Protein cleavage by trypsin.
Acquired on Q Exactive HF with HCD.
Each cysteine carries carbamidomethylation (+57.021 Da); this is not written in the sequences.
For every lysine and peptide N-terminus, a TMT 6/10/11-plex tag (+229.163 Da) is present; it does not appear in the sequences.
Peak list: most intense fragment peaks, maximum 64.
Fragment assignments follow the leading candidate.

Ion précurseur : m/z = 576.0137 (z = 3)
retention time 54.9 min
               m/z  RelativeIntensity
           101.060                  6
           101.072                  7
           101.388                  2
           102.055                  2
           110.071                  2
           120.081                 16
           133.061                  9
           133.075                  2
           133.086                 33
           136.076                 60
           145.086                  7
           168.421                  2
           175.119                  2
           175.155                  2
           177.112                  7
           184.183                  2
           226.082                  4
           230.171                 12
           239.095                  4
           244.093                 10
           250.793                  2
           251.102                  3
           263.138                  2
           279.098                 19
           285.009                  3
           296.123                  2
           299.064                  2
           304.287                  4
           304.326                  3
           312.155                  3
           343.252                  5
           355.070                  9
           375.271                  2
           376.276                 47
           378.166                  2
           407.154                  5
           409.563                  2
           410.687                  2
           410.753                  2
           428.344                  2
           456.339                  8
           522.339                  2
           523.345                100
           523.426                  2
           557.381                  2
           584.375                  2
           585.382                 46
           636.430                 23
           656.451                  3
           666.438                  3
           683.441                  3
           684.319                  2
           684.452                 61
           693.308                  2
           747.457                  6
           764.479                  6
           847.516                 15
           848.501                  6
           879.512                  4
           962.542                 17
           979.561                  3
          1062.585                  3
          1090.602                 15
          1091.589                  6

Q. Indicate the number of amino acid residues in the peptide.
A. A total of 10 residues.

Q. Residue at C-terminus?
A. The residue is lysine (K).

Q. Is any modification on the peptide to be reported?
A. Modifications to report: none.

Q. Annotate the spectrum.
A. y1 +K at 376.28, y2 +F at 523.35, y3 +L at 636.43, y5 +DQ at 879.51, b1 +L at 343.25, b2 +L at 456.34, b3 +E at 585.38, b4 +V at 684.45, b5 +Y at 847.52, b6 +D at 962.54, b7 +Q at 1090.60, y4-NH3 at 747.46, b4-H2O at 666.44, a2 at 428.34, a3 at 557.38, a4 at 656.45, int(DQ) at 244.09, int(YD-CO) at 251.10, int(VY) at 263.14, int(YD) at 279.10, int(VYD) at 378.17, int(YDQ) at 407.15, Q immonium at 101.07, E immonium at 102.06, F immonium at 120.08, Y immonium at 136.08, whole tag at 230.17

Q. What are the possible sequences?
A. LLEVYDQLFK - very strong

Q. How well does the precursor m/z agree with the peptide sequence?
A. Computed m/z 576.0112, giving +4.3 ppm error.

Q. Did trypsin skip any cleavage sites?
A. It has none.

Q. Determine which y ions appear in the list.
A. y1, y2, y3 and y5.